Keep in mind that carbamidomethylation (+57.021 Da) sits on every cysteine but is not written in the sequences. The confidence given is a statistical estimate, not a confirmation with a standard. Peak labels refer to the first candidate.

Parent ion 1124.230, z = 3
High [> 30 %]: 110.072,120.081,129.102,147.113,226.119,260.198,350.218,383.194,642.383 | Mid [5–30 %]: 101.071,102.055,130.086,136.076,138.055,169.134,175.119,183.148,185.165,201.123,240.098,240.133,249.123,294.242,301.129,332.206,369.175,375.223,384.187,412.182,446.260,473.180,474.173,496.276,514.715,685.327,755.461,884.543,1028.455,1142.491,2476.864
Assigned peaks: 147.113 -> y1 +K; 260.198 -> y2 +I; 375.223 -> y3 +D; 446.260 -> y4 +A; 642.383 -> y6 +PV; 755.461 -> y7 +I; 350.218 -> b3 +VLH; 685.327 -> b6 +YGD; 1028.455 -> b9 +LDD; 1142.491 -> b10 +N; 129.102 -> y1-H2O; 130.086 -> y1-NH3; 332.206 -> b3-H2O; 185.165 -> a2; 201.123 -> int. VT; 226.119 -> int. PQ; 249.123 -> int. TF; 301.129 -> int. HY; 383.194 -> int. PVAD; 412.182 -> int. PQGE; 473.180 -> int. HYGD; 496.276 -> int. PVADI; 101.071 -> immonium Q; 102.055 -> immonium E; 110.072 -> immonium H; 120.081 -> immonium F; 136.076 -> immonium Y
Candidates, best first:
1. VLHYGDLDDNPQGEVTFESLQEKIPVADIK isolated at M+1 | 0.30
2. VLHYGDLDDNPQ(deam)GEVTFESLQEKIPVADIK | 0.30
3. VLHYGDLDDNPQGEVTFESLQ(deam)EKIPVADIK | 0.25
Protein match: Engulfment and cell motility protein 2 (ELMO2, Q96JJ3)
Measured neutral mass: 3369.668 Da (M+1 peak)

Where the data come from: The specimen is from Homo sapiens. Experimental condition: material: peripheral blood mononuclear cells; treatment: inflammatory stimulation plus dexamethasone; extract: nuclear proteins; method: Q Exactive LC-MS/MS. Enzymatic digestion was performed using trypsin. The fragments were produced by HCD.